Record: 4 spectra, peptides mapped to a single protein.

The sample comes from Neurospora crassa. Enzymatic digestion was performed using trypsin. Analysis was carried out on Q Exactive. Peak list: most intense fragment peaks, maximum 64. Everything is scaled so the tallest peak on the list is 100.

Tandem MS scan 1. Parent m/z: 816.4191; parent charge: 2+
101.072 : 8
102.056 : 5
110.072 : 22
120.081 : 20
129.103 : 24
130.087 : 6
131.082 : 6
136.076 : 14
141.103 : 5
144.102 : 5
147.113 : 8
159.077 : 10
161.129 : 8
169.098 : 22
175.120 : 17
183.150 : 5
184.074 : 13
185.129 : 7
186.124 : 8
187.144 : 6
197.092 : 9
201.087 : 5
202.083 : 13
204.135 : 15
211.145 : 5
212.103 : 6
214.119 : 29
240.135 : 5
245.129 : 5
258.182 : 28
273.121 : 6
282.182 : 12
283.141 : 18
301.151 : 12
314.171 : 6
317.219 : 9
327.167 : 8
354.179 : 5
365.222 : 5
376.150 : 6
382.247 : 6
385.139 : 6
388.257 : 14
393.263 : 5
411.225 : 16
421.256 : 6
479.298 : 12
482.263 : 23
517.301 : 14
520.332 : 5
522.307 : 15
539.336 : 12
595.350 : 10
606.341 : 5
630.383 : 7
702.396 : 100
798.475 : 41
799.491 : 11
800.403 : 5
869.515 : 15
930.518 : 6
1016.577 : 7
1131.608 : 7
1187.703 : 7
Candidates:
- VNSAEDFAPAIEALGK (high)
Matched peaks:
y1: 147.113
y2: 204.135
y3: 317.219
y4: 388.257
y5: 517.301
y6: 630.383
y8: 798.475
y9: 869.515
y10: 1016.577
y11: 1131.608
b2: 214.119
b3: 301.151
y1-H2O: 129.103
y1-NH3: 130.087
b2-NH3: 197.092
b3-H2O: 283.141
b4-H2O: 354.179
a2: 186.124
int(APA): 240.135
int(NSA): 273.121
int(PAI): 282.182
int(AIE): 314.171
int(PAIE): 411.225
int(PAIEA): 482.263
int(PAIEAL): 595.350
E immonium: 102.056
F immonium: 120.081

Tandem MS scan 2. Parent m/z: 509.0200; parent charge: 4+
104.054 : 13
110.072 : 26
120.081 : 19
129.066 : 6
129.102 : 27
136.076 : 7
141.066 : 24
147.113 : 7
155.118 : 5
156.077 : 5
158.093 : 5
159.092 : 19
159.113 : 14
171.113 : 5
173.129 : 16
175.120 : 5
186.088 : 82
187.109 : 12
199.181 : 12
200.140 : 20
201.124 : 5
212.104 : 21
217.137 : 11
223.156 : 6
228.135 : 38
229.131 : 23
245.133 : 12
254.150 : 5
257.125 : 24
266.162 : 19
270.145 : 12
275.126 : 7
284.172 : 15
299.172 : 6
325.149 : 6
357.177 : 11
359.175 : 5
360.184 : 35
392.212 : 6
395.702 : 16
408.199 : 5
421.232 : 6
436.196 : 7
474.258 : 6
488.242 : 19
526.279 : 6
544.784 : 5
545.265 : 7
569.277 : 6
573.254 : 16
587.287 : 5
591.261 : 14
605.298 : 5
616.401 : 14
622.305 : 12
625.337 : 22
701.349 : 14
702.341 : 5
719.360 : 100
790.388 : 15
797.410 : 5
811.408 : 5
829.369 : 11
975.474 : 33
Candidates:
- VSSSIMLNILGGAAPNSHHK (high)
Matched peaks:
y1: 147.113
y2: 284.172
y3: 421.232
y5: 622.305
y6: 719.360
y6²⁺: 360.184
y7: 790.388
y7²⁺: 395.702
y10: 975.474
y10²⁺: 488.242
y11²⁺: 544.784
b2: 187.109
b5: 474.258
b6: 605.298
y1-H2O: 129.102
y2-H2O: 266.162
y6-H2O: 701.349
b6-H2O: 587.287
a2: 159.113
int(GGA): 186.088
int(LGG): 228.135
int(GGAA): 257.125
int(LGGA): 299.172
int(MLN): 359.175
int(PNSH): 436.196
int(PNSHH): 573.254
M immonium: 104.054
H immonium: 110.072

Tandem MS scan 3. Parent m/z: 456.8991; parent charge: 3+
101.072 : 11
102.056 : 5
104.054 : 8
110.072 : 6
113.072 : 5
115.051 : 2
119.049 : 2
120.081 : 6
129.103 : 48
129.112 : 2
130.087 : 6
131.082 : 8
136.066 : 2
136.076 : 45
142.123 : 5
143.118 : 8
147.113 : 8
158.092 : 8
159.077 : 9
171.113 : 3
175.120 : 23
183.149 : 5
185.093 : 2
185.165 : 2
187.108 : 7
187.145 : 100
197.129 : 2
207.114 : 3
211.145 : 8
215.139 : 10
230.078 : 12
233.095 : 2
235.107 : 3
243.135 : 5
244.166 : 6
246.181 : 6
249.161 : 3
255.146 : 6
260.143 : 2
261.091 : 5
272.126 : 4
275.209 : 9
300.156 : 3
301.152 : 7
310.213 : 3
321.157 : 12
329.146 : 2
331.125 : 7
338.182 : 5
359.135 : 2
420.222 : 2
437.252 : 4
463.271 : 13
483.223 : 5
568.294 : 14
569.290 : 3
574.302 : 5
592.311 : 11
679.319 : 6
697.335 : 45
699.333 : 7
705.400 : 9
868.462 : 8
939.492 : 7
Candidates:
- TGGDVAYLEGMKK (high)
Matched peaks:
y1: 147.113
y2: 275.209
y4: 463.271
y5: 592.311
y6: 705.400
y7: 868.462
y8: 939.492
b2: 159.077
b4: 331.125
y1-H2O: 129.103
y1-NH3: 130.087
y5-H2O: 574.302
y10-H2O²⁺: 568.294
b6-H2O: 483.223
a2: 131.082
int(GGD): 230.078
int(GDV): 272.126
int(LEG): 300.156
int(GGDV): 329.146
E immonium: 102.056
M immonium: 104.054
Y immonium: 136.076

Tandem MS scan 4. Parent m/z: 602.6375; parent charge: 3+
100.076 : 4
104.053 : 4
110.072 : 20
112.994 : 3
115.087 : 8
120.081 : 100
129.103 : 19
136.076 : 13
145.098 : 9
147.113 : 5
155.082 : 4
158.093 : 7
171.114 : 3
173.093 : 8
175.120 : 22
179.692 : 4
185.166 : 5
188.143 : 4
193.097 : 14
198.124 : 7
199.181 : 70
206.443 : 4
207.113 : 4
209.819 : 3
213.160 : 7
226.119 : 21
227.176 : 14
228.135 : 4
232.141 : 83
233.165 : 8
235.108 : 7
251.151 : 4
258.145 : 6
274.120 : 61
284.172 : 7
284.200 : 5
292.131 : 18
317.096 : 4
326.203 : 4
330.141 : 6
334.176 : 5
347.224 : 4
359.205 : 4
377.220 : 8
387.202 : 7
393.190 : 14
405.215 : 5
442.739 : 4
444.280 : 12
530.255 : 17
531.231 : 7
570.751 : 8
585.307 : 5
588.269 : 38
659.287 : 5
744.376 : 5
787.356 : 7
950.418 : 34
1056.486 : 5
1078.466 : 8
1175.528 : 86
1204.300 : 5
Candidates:
- ILGSFIPQYQEHMSR (high)
Matched peaks:
y1: 175.120
y3: 393.190
y4: 530.255
y5: 659.287
y6: 787.356
y7: 950.418
y8: 1078.466
y9: 1175.528
y9²⁺: 588.269
b2: 227.176
b3: 284.200
y1-NH3: 158.093
y8-NH3²⁺: 531.231
a2: 199.181
int(LG): 171.114
int(PQ-CO): 198.124
int(SF-CO): 207.113
int(PQ): 226.119
int(SF): 235.108
int(LGS): 258.145
int(QY): 292.131
int(LGSF): 405.215
M immonium: 104.053
H immonium: 110.072
F immonium: 120.081
Y immonium: 136.076

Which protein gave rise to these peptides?
Phosphoribosylaminoimidazole carboxylase (NCU03194, Q7SGX5).

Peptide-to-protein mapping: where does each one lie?
VNSAEDFAPAIEALGK (189-204), VSSSIMLNILGGAAPNSHHK (344-363), ILGSFIPQYQEHMSR (587-601), TGGDVAYLEGMKK (619-631).

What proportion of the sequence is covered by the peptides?
They cover 64 of 633 residues (10%).